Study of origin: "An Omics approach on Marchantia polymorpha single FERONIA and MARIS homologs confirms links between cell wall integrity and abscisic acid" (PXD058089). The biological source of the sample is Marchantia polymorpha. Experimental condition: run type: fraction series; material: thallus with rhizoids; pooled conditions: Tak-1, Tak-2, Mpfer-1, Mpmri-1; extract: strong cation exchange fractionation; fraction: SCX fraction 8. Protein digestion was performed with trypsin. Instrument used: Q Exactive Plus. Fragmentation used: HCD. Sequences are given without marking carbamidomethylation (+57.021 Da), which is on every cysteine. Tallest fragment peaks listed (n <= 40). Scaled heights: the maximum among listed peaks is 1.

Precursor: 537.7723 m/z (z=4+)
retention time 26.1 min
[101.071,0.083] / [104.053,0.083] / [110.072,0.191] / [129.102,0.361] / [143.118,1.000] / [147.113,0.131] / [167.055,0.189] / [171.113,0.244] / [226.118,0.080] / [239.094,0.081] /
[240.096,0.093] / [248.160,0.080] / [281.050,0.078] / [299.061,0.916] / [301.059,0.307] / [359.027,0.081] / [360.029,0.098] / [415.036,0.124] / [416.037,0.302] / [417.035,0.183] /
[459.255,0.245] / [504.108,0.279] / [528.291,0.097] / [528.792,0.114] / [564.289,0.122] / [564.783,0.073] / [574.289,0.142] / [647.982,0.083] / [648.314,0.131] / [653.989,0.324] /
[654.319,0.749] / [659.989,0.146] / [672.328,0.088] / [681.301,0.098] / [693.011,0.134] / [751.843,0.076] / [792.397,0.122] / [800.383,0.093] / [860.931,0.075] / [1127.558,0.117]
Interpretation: AVQEHEAQKPQSELNPNTK
Match probability: 0.90
Mods: none | Formula: C90H146N28O33 | Monoisotopic mass: 2147.0607 Da | Neutral mass: 2147.060 Da | Order not fixed by the main ion series: Q3-E4, E6-K9, P10-N15, P16-N17
Peak annotations:
y1 147.113
y2 248.160
y4 459.255
y10 1127.558
y10^2 564.289
y14^2 792.397
y15^2 860.931
y15^3 574.289
y17^3 659.989
y18^3 693.011
b2 171.113
y1-H2O 129.102
a2 143.118
Imm-Q 101.071
Imm-H 110.072